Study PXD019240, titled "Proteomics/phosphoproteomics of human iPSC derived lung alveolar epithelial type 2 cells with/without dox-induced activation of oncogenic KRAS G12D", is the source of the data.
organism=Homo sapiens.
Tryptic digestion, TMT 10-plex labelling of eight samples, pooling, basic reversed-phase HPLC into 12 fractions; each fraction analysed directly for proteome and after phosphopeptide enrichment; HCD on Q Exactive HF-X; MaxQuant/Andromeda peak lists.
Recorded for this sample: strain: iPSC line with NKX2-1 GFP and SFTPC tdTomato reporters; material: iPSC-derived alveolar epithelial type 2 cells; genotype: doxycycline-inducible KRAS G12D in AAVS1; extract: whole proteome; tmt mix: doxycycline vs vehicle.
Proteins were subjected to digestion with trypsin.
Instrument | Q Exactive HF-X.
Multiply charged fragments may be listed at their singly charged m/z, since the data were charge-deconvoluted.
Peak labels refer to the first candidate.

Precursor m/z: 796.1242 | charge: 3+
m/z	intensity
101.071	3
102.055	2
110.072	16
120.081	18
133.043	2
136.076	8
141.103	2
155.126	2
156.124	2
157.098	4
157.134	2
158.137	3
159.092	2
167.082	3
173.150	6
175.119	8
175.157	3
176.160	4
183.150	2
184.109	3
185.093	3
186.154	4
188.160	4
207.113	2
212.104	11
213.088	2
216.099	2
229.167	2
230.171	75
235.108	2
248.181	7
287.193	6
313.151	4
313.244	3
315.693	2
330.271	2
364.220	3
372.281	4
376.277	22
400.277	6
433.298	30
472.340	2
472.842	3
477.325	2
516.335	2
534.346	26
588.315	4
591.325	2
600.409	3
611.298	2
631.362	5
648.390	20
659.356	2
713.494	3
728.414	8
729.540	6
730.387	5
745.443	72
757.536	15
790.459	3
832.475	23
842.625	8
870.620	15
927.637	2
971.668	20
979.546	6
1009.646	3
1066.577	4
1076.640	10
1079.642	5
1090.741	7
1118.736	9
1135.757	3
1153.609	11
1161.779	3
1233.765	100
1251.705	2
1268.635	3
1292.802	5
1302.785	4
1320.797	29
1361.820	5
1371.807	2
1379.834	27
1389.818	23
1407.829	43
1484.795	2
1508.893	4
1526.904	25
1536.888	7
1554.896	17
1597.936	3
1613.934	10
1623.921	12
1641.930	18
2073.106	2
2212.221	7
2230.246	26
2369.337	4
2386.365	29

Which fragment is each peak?
- y1, 376.277
- y2, 433.298
- y3, 534.346
- y4, 648.390
- y5, 745.443
- y6, 832.475
- y7, 979.546
- y8, 1066.577
- y9, 1153.609
- y10, 1268.635
- b1, 287.193
- b2, 400.277
- b3, 757.536
- b4, 870.620
- b5, 971.668
- b6, 1118.736
- b7, 1233.765
- b8, 1320.797
- b9, 1407.829
- b10, 1554.896
- b11, 1641.930
- y3-H2O, 516.335
- y4-NH3, 631.362
- y4-H2O²⁺, 315.693
- y5-NH3, 728.414
- y5-H2O²⁺, 364.220
- b8-H2O, 1302.785
- b9-H2O, 1389.818
- b10-H2O, 1536.888
- b11-H2O, 1623.921
- a2, 372.281
- a3, 729.540
- a4, 842.625
- a6, 1090.741
- a8, 1292.802
- a9, 1379.834
- a10, 1526.904
- a11, 1613.934
- precursor-NH3³⁺, 790.459
- precursor, 2386.365
- internal SP-CO, 157.098
- internal SP-H2O, 167.082
- internal PN-CO, 184.109
- internal SP, 185.093
- internal SF-CO, 207.113
- internal PN, 212.104
- internal NT, 216.099
- internal SF, 235.108
- internal PNT, 313.151
- F immonium, 120.081
- whole tag, 230.171

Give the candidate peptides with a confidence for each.
(+229.16)-GLK(+229.16)LTFDSSFSPNTGK(+229.16)
Reliability: very high, 99%

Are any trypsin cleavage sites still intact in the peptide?
Cleavage did not occur after K3; the total is 1.

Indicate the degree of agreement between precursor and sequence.
The computed m/z is 796.1244; the error is therefore -0.2 ppm.

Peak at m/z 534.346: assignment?
Assignment for m/z 534.346: y3, i.e. the last 3 residues (TGK), charge 1+.

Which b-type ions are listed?
b1, b2, b3, b4, b5, b6, b7, b8, b9, b10 and b11.